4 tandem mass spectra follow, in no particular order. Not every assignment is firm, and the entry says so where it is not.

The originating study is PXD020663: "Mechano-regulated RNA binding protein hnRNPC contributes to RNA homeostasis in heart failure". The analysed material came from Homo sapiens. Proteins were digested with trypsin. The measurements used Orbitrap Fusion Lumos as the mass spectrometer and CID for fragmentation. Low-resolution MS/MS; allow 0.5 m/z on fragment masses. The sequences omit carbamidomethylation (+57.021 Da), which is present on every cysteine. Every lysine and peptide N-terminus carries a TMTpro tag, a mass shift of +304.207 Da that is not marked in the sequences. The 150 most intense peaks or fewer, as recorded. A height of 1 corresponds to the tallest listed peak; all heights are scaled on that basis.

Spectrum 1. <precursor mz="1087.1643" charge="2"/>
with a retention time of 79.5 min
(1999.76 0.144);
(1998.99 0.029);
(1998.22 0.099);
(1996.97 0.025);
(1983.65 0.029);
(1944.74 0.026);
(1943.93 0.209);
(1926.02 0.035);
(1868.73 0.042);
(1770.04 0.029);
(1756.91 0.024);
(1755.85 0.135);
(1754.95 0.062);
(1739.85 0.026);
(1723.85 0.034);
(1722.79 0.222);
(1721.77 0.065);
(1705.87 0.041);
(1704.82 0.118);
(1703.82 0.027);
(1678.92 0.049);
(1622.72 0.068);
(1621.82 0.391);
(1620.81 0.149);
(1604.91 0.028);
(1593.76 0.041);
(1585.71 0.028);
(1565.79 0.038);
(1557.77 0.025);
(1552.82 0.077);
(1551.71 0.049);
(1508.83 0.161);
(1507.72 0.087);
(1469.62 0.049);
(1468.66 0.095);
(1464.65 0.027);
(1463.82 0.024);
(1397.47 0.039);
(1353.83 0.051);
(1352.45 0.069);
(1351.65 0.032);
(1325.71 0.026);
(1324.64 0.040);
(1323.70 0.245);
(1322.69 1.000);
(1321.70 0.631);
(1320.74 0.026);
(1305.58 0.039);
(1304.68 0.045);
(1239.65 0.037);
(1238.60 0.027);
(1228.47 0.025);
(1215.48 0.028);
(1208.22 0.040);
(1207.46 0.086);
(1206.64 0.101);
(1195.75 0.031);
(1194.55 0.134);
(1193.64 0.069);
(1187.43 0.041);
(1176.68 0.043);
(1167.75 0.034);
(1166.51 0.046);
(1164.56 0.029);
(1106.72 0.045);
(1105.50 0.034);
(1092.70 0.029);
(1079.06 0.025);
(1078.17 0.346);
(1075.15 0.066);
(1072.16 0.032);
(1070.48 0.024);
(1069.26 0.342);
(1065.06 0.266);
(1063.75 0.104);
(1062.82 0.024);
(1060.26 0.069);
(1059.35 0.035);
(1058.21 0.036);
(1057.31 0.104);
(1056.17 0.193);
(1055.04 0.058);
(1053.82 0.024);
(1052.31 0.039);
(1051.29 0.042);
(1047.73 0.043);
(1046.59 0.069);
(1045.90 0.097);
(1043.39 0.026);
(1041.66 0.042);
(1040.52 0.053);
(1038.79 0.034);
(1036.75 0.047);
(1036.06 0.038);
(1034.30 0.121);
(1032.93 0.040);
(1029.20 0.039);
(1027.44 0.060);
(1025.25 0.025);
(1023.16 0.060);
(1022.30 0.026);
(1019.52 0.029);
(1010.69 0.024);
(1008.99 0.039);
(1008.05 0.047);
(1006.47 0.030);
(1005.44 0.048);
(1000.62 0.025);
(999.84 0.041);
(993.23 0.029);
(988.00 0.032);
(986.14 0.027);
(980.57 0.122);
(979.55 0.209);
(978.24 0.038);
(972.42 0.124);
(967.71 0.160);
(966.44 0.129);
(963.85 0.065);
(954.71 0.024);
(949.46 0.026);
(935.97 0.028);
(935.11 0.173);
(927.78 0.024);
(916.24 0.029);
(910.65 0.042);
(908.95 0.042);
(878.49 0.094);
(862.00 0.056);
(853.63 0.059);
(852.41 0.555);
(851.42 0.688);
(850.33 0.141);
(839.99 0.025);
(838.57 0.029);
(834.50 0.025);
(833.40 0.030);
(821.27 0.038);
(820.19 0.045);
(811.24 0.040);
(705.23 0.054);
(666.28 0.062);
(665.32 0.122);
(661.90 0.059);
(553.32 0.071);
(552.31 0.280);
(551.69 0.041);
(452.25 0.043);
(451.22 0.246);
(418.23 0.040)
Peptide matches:
  LKELNDWLTK isolated at M+1 | very strong
PTMs: only the fixed ones; Bonds covered: 9 of 9; Protein match: Dystrophin (DMD, P11532)
What each peak is:
- y8, 1322.69
- y4, 851.42
- b6, 1321.70
- y2, 552.31
- y1, 451.22
- y8 M+1, 1323.70
- b3, 979.55
- b8, 1620.81
- b2, 850.33
- y5, 966.44
- y3, 665.32
- b3 M+1, 980.57
- b9-NH3, 1704.82
- b5, 1206.64
- y9^2+, 878.49
- b7, 1507.72
- b5 M+1, 1207.46
- y2 M+1, 553.32
- y7, 1193.64
- y3 M+1, 666.28
- y9, 1754.95
- y1 M+1, 452.25
- b9-NH3 M+1, 1705.87
- b1, 418.23
- b4, 1092.70
- b9-H2O, 1703.82
- y5-NH3, 949.46

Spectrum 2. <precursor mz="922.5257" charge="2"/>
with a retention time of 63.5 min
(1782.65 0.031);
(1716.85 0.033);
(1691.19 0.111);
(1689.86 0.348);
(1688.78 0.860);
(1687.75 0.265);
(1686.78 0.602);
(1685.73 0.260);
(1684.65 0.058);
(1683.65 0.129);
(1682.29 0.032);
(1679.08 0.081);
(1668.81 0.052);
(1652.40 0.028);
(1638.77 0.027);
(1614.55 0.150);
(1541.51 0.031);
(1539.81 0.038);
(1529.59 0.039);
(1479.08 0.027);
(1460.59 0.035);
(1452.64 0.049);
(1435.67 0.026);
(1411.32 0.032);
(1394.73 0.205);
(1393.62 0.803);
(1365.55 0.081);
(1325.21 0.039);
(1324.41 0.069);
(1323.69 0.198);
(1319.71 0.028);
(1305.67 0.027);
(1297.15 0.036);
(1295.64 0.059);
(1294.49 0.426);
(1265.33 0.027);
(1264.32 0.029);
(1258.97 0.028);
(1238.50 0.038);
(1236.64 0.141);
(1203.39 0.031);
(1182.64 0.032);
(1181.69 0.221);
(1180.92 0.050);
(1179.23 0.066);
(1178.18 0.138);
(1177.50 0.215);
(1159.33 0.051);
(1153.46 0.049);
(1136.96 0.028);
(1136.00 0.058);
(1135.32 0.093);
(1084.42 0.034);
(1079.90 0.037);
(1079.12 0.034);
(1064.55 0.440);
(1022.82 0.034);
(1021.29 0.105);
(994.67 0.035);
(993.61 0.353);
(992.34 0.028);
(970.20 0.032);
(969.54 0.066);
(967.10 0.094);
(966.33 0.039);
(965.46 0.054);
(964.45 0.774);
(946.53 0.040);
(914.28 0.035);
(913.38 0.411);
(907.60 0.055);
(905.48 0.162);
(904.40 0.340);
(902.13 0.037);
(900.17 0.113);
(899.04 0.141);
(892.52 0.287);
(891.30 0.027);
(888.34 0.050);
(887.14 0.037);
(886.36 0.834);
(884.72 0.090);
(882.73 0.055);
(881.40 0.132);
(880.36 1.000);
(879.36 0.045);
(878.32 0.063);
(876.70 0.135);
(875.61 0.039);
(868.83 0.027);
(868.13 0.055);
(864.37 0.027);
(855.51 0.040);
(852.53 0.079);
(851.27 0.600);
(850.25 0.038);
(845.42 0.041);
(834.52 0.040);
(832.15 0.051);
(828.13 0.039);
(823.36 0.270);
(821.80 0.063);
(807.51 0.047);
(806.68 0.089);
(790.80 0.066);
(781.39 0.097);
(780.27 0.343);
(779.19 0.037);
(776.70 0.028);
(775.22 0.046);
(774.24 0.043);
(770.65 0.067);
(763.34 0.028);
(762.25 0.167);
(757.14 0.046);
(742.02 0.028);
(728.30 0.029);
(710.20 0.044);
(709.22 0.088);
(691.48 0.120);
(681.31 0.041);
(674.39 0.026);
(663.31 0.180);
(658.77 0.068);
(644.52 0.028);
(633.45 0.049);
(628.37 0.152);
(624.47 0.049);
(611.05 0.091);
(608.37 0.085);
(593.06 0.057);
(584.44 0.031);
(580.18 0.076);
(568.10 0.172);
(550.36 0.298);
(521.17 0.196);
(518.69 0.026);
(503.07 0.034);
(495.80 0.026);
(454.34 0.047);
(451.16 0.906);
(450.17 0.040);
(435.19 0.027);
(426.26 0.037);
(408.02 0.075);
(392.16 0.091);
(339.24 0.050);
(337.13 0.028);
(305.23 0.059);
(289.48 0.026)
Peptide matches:
  SESTAALGCLVK | very strong
PTMs: only the fixed ones; Bonds covered: 11 of 11
What each peak is:
- y5, 880.36
- y1, 451.16
- b11, 1393.62
- b7, 964.45
- b6, 851.27
- y7, 1064.55
- b10, 1294.49
- precursor-H2O^2+, 913.38
- y6, 993.61
- b5, 780.27
- y2, 550.36
- y4, 823.36
- b11 M+1, 1394.73
- y10, 1323.69
- b2, 521.17
- y3, 663.31
- y8^2+, 568.10
- b5-H2O, 762.25
- y9, 1236.64
- y5 M+1, 881.40
- b8, 1021.29
- b5 M+1, 781.39
- b1, 392.16
- b4, 709.22
- b3, 608.37
- a3, 580.18
- b10 M+1, 1295.64
- b7 M+1, 965.46
- y11, 1452.64
- a9, 1153.46
- b4 M+1, 710.20
- a4, 681.31
- y6 M+1, 994.67
- b5-H2O M+1, 763.34
- y10-H2O, 1305.67
- y11-NH3, 1435.67

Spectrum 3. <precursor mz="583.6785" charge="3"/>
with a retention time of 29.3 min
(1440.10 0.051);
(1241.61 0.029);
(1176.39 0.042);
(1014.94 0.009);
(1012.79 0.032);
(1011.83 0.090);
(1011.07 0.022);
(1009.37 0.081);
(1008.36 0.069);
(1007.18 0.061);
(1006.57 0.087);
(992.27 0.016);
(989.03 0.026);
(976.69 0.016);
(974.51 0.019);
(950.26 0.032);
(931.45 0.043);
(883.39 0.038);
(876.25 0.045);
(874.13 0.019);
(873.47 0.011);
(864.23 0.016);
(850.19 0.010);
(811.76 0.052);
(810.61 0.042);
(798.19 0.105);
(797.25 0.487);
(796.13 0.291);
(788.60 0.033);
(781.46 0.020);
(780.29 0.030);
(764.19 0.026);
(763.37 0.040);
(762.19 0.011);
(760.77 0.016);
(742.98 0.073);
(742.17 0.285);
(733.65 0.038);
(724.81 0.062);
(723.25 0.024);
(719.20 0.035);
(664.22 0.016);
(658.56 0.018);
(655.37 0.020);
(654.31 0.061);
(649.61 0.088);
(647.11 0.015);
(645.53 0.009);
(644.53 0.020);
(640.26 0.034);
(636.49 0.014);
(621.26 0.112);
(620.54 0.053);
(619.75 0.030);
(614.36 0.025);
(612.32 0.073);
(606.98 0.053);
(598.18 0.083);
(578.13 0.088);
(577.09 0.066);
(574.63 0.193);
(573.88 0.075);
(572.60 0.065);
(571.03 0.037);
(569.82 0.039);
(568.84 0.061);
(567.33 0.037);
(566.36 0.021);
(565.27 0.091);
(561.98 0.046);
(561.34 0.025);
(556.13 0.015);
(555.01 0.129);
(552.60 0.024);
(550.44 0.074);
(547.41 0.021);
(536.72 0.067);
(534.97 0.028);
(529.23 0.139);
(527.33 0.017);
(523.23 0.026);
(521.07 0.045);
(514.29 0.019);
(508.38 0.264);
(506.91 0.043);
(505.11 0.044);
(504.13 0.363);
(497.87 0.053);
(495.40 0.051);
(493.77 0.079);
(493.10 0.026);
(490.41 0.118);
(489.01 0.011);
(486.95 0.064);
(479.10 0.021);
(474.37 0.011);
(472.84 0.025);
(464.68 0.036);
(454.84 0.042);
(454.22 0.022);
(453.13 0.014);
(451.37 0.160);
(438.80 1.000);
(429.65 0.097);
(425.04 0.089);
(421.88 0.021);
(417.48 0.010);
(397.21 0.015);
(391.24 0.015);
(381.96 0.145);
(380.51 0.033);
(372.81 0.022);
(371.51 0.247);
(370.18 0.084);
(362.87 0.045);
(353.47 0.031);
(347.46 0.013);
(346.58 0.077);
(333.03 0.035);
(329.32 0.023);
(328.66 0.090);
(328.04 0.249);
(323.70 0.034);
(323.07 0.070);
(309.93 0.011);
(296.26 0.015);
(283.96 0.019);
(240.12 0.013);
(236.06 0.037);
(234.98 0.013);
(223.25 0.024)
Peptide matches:
  LHHALMPHGK | very strong
PTMs: only the fixed ones; Bonds covered: 7 of 9; Protein match: NADH dehydrogenase [ubiquinone] 1 alpha subcomplex subunit 9, mitochondrial (NDUFA9, Q16795)
What each peak is:
- b5^2+, 438.80
- b6^2+, 504.13
- y4, 742.17
- y2, 508.38
- y4^2+, 371.51
- y1, 451.37
- b4^2+, 381.96
- y7^2+, 529.23
- b2, 555.01
- b8^2+, 621.26
- b5-H2O^2+, 429.65
- b9^2+, 649.61
- y8^2+, 598.18
- y6^2+, 493.77
- y4 M+1, 742.98
- b4, 763.37
- b8, 1241.61
- b2 M+1, 556.13

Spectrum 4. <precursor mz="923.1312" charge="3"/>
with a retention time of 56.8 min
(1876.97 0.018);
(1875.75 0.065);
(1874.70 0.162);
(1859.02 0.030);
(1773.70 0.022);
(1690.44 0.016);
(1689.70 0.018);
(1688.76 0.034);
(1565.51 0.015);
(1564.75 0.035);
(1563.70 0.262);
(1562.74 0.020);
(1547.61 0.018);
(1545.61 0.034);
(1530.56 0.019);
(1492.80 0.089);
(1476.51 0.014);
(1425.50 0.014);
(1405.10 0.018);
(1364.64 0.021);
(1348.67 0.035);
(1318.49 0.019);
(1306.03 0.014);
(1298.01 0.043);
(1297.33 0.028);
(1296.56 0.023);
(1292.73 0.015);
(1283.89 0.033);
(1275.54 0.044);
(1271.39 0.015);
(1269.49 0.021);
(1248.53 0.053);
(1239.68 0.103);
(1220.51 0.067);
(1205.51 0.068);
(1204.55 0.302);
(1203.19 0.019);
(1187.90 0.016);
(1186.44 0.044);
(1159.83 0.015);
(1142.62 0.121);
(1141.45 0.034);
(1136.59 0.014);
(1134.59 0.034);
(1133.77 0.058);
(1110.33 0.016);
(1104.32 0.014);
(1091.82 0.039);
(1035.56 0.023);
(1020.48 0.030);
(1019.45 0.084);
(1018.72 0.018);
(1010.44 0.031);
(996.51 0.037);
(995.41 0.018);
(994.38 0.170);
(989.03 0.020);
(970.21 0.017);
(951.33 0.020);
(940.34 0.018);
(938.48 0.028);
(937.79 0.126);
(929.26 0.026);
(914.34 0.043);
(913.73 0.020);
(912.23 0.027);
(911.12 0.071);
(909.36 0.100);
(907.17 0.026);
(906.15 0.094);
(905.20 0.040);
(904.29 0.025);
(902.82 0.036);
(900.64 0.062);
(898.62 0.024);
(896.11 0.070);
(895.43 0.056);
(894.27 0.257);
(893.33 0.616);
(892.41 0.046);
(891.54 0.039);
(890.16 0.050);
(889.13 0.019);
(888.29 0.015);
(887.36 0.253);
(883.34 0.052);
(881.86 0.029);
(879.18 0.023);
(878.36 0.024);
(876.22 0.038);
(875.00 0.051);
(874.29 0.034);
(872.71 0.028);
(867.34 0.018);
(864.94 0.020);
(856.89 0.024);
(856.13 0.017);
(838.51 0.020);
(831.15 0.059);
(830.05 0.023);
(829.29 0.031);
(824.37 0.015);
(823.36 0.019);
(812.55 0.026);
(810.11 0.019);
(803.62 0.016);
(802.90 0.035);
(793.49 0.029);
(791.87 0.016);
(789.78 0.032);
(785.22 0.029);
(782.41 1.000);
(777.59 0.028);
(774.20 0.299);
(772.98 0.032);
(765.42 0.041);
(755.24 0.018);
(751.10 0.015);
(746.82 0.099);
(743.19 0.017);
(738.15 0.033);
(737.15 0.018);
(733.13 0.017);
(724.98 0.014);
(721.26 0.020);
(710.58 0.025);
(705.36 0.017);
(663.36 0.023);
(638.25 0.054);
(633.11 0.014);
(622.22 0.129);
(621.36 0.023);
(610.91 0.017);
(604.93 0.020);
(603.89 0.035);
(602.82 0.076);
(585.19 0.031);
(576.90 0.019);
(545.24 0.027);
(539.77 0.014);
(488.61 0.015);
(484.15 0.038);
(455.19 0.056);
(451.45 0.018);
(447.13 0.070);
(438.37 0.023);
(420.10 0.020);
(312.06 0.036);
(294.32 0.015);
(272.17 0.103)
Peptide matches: no peptide assigned